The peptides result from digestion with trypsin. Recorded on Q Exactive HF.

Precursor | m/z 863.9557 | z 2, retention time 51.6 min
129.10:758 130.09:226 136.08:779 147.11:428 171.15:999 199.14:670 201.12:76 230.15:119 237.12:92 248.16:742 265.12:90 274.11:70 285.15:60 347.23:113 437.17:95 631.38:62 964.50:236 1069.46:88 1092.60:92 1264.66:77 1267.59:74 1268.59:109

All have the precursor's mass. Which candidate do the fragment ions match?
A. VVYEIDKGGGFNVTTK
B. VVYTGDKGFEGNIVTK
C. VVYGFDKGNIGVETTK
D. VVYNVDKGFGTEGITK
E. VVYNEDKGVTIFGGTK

Answer: B

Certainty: very high
Peak annotations: 129.10: y1-H2O | 130.09: y1-NH3 | 136.08: imm. Y | 147.11: y1 | 171.15: a2 | 199.14: b2 | 201.12: internal VT | 230.15: y2-H2O | 237.12: internal YT-CO | 248.16: y2 | 265.12: internal YT | 285.15: internal GNI | 347.23: y3 | 437.17: internal YTGD | 631.38: y6 | 964.50: y9 | 1092.60: y10 | 1264.66: y12 | 1267.59: b12 | 1268.59: b12 iso1